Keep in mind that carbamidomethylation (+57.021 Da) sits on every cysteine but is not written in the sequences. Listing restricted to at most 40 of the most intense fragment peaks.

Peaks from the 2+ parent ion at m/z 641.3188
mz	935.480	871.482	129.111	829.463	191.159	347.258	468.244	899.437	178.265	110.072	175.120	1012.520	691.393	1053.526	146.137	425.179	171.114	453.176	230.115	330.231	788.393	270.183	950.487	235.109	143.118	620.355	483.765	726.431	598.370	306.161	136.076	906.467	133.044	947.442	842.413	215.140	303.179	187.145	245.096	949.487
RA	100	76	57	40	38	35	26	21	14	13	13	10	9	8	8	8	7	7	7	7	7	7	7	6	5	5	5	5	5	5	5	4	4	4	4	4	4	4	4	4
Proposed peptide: DEAHPLLAEMR [0.90]
Monoisotopic mass: 1280.6183 Da | Matched intensity: 15% | Bond coverage: 4 of 10 | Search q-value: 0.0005 | Protein match: Probable transcriptional regulator protein, MarR family (RHE_CH03358, Q2K4W5) | Protein positions: 95-105 | Order taken from the database: D1-A3, P5-E9
Identified fragments: 110.072: imm H, 175.120: y1, 306.161: y2, 425.179: a4, 453.176: b4, 483.765: y8^2+, 829.463: y7

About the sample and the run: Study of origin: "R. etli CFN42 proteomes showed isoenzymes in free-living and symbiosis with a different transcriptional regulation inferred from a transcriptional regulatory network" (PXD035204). The material is from Rhizobium etli CFN 42. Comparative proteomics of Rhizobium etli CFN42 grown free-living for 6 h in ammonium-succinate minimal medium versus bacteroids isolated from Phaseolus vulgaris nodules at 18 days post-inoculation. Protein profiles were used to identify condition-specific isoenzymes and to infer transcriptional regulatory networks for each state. Sample details: strain: CFN42; material: bacteroids from root nodules; setting: symbiosis with Phaseolus vulgaris; time: 18 days post-inoculation. Enzymatic digestion was performed using trypsin. Precursors were fragmented using HCD; instrument: LTQ.